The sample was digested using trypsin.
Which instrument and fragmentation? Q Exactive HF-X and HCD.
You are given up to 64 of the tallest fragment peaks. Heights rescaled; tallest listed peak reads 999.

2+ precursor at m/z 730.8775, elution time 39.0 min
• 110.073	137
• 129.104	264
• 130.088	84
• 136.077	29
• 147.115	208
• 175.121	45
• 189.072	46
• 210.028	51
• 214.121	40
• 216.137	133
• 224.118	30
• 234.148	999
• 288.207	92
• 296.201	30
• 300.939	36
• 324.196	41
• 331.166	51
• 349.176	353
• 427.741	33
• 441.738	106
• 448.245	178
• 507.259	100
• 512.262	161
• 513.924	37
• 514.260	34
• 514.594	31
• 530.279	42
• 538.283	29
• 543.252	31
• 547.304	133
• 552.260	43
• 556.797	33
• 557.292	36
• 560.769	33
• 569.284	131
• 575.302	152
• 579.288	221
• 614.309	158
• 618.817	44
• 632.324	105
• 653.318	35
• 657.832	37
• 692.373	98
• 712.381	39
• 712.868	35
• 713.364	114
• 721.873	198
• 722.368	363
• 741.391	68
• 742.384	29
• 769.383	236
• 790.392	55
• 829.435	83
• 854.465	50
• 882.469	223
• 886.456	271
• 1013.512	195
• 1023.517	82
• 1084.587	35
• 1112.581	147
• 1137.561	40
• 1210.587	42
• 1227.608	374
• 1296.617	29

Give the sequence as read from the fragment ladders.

Given a precursor m/z of 730.8775 and a charge of 2+, the neutral mass equals 1459.740 Da.

y-ion ladder, read starting at the C-terminus, from H2O plus a proton (19.018):
y1 147.115: +128.097 = K
y2 234.148: +87.033 = S
y3 349.176: +115.028 = D
y4 448.245: +99.069 = V
y5 579.288: +131.043 = M
y6 692.373: +113.085 = L/I
y7 829.435: +137.062 = H
y8 886.456: +57.021 = G
y9 1023.517: +137.061 = H
y10 1137.561: +114.044 = N
How far from the last y ion to MH+? 323.19 = a gap of unknown composition

b series (read from the N-terminus; start 1.007, a proton):
b? 324.196: +323.189 = a gap of unknown composition
b? 575.302: +251.106 = a mass that would fit H + N
b? 632.324: +57.022 = G
b? 769.383: +137.059 = H
b? 882.469: +113.086 = L/I
b? 1013.512: +131.043 = M
b? 1112.581: +99.069 = V
b? 1227.608: +115.027 = D
Last b ion to MH+ minus water: 215.13 = a mass that would fit K + S

From these steps alone: (323.189 Da)NHGHLMVDSK. Leu and Ile weigh the same, so both are written L.

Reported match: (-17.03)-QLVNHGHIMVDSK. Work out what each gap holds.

323.189 Da is (-17.03)-QLV, whose residues add up to 323.185.
Its calculated mass is 1459.724 Da, and the precursor gives 1459.740.

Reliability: very strong
Ions assigned:
y2: 234.148
b11: 1227.608
prec-NH3^2: 722.368
y3: 349.176
y8: 886.456
y1-H2O: 129.104
b7: 769.383
b8: 882.469
y5: 579.288
y1: 147.115
prec-H2O^2: 721.873
b9: 1013.512
y4: 448.245
y9^2: 512.262
b11^2: 614.309
b5: 575.302
b10: 1112.581
H immonium: 110.073
y2-H2O: 216.137
a5: 547.304
y10^2: 569.284
b8^2: 441.738
b6: 632.324
b9^2: 507.259
y6: 692.373
y1-NH3: 130.088
y7: 829.435
y9: 1023.517
a7: 741.391
y3-H2O: 331.166
y11^2: 618.817
b11-NH3: 1210.587
b3: 324.196
y10: 1137.561
int(VN): 214.121
b5-H2O: 557.292
a10: 1084.587
b10^2: 556.797
y10-NH3^2: 560.769
a3: 296.201